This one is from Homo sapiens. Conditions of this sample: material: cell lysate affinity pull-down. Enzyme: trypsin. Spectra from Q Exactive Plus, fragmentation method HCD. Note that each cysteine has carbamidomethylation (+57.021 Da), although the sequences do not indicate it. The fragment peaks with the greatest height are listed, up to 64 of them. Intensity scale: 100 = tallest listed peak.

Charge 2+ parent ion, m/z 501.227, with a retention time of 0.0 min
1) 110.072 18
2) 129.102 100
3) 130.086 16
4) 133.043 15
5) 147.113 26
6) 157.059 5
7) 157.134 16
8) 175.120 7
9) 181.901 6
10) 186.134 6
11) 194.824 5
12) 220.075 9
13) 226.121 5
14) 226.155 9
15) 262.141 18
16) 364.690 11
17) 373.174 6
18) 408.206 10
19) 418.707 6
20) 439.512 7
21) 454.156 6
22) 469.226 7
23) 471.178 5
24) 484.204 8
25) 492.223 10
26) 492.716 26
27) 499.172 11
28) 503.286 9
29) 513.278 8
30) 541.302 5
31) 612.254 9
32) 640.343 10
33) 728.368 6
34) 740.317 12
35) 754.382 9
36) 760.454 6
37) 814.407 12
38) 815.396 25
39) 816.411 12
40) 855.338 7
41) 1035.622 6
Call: CSNHLQDK (confidence 0.99)
Mods: only the fixed ones
Formula: C39H64N14O15S
Share of listed intensity explained: 62%
Protein's organism: Homo sapiens
Measured neutral mass: 1000.439 Da
Residues the ladder does not order: C1-S2
Ions assigned: [(110.072, "immonium H"), (129.102, "y1-H2O"), (130.086, "y1-NH3"), (133.043, "a1"), (147.113, "y1"), (220.075, "a2"), (262.141, "y2"), (373.174, "y3-NH3"), (471.178, "a4"), (492.223, "parent-H2O++"), (492.716, "parent-NH3++"), (499.172, "b4"), (503.286, "y4"), (612.254, "b5"), (640.343, "y5"), (740.317, "b6"), (754.382, "y6"), (855.338, "b7")]